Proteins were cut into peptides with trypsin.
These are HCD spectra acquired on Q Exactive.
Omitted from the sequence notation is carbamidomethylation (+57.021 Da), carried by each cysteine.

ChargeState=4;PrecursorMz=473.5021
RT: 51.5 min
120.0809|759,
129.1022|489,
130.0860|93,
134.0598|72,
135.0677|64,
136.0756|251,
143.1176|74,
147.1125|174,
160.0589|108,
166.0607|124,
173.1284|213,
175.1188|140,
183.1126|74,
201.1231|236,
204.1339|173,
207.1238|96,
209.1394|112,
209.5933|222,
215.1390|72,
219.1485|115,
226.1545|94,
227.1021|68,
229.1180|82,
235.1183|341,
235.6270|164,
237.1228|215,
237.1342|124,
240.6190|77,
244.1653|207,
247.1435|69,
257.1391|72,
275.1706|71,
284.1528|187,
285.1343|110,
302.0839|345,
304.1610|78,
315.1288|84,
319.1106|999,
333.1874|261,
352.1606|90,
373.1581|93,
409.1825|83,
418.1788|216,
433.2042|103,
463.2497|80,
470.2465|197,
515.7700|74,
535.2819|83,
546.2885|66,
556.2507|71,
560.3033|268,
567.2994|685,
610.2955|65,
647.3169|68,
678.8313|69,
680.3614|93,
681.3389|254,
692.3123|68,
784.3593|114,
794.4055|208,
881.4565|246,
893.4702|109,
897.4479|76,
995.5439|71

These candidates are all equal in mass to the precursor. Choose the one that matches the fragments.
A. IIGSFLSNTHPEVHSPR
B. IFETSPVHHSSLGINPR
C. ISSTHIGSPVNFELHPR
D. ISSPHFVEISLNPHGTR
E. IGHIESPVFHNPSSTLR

Select D (ISSPHFVEISLNPHGTR).

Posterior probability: 99%
Marked peaks:
imm(F)	120.0809
a2	173.1284
y1	175.1188
b2-H2O	183.1126
b2	201.1231
y4^2+	235.6270
y5^2+	284.1528
y3	333.1874
internal SSPH	409.1825
y4	470.2465
y14^3+	535.2819
y5	567.2994
internal PHFVE	610.2955
y6	681.3389
y8	881.4565
b8	897.4479